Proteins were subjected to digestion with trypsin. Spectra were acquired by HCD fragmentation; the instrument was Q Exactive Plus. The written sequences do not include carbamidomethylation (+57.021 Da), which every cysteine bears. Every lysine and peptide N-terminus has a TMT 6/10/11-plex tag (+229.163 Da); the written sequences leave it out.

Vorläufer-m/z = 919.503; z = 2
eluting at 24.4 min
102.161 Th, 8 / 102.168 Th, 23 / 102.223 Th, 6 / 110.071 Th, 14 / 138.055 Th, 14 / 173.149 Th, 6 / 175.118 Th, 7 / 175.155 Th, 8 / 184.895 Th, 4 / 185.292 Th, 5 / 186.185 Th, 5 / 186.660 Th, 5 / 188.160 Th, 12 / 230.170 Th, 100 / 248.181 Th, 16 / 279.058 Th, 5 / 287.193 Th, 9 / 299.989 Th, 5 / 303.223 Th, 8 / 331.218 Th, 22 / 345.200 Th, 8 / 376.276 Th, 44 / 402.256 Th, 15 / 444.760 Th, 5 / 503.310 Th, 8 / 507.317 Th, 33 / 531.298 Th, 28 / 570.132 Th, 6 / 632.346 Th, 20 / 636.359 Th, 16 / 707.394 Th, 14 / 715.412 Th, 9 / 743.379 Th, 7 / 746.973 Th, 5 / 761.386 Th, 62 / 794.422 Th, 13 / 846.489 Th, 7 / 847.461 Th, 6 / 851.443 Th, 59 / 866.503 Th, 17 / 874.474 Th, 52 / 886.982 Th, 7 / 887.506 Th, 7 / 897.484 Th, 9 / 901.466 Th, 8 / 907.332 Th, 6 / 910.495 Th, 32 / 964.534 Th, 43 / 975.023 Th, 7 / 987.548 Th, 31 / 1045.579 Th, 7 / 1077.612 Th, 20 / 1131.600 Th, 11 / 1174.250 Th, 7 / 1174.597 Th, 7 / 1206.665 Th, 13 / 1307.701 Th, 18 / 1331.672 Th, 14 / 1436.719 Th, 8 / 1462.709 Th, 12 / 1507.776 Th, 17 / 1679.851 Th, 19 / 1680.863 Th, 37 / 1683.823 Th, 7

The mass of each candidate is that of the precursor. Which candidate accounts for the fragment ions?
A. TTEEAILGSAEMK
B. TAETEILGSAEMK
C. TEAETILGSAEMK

B
Counting the matched b and y ions gives 16 for A, 21 for B and 18 for C.

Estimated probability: 99%
Peak assignments:
cleaved tag: 230.170
a1: 303.223
b1: 331.218
y1: 376.276
b2: 402.256
a3: 503.310
y2: 507.317
b3: 531.298
b4: 632.346
y3: 636.359
y4: 707.394
b5-H2O: 743.379
b5: 761.386
y5: 794.422
y6: 851.443
b6: 874.474
precursor-H2O++: 910.495
y7: 964.534
b7: 987.548
y8: 1077.612
b9: 1131.600
y9: 1206.665
y10: 1307.701
b11: 1331.672
b12: 1462.709
y12: 1507.776